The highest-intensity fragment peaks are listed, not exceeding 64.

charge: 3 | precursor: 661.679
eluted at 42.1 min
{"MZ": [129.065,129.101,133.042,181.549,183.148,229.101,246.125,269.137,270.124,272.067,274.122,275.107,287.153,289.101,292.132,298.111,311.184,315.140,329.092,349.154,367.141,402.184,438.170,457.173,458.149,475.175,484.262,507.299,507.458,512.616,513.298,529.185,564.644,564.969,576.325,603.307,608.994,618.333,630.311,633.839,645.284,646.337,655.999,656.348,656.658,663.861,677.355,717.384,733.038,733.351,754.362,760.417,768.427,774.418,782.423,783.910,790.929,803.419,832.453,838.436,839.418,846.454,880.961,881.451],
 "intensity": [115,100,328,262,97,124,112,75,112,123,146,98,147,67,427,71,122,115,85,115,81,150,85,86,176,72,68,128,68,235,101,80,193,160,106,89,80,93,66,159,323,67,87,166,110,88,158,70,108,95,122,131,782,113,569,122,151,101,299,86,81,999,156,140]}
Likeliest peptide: RGPPVSC[Carbamidomethyl]IKRDSPIQC[Carbamidomethyl]I - 0.99
Modifications: carbamidomethylation on C7 and carbamidomethylation on C16
Molecular formula: C83H143N27O25S2
Theoretical neutral mass: 1982.0190 Da
Matched intensity: 33%
Bond coverage: 8 of 16
Protein match: Lactotransferrin (LTF, P02788)
Stretches of unproven order: R1-P3, P4-V5, S6-C7, I8-R10, P13-I14, C16-I17
Ions assigned:
846.454 → b15^2
782.423 → b14^2
292.132 → y2
133.042 → Imm-C(cam)
633.839 → b11^2
677.355 → b12^2
274.122 → y2-H2O
507.299 → b5
754.362 → b7
311.184 → b3
576.325 → b10^2
655.999 → precursor-NH3^3

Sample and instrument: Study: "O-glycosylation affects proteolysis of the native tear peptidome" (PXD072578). Species sampled: Homo sapiens. Sample conditions: material: tear fluid; extract: endogenous peptides (10 kDa filtrate). Measurement was carried out with no protease digestion. Instrument: Orbitrap Eclipse (fragmentation by HCD).